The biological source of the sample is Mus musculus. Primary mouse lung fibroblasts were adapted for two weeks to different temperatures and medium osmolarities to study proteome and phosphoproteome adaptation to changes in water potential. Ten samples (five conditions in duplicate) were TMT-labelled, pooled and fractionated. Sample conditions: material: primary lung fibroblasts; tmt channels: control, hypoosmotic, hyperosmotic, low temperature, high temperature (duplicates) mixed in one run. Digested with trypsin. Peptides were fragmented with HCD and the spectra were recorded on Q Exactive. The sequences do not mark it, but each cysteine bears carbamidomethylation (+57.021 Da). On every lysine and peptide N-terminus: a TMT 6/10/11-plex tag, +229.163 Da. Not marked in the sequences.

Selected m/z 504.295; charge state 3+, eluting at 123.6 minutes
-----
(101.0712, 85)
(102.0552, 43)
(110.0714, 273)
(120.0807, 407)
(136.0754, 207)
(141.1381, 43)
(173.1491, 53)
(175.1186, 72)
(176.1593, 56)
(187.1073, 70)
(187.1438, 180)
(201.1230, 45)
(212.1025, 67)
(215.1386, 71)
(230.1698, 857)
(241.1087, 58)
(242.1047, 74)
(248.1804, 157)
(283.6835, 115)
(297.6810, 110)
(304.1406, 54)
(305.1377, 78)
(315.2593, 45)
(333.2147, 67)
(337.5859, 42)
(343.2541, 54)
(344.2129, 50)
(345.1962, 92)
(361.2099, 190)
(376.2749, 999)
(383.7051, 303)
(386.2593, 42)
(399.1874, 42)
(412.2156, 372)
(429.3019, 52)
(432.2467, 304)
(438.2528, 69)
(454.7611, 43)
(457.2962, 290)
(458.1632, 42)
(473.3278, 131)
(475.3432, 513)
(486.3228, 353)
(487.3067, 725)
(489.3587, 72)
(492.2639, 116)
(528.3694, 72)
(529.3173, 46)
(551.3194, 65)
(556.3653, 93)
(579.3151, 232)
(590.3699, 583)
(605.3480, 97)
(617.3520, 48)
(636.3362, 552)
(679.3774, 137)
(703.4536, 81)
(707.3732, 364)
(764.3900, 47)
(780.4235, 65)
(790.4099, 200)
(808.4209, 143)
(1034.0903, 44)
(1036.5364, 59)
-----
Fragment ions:
376.27  y1
475.34  y2
590.37  y3
703.45  y4
361.21  b1
432.25  b2
579.32  b3
636.34  b4
707.37  b5
808.42  b6
1036.54  b8
790.41  b6-H2O
333.21  a1
551.32  a3
679.38  a5
780.42  a6
187.14  int(TL-CO)
215.14  int(TL)
120.08  imm. F
230.17  whole tag
Possible sequences: {"MAFGATLDVK": 0.99}
Elemental formula: C63[13C]8H117N13[15N]2O18S; Calculated mass: 1509.8631 Da; Intensity explained: 55%; Protein match: Protein transport protein Sec23B (Sec23b, Q9D662); Residues: 402-411; Neutral mass: 1509.863 Da; Order not fixed by the main ion series: none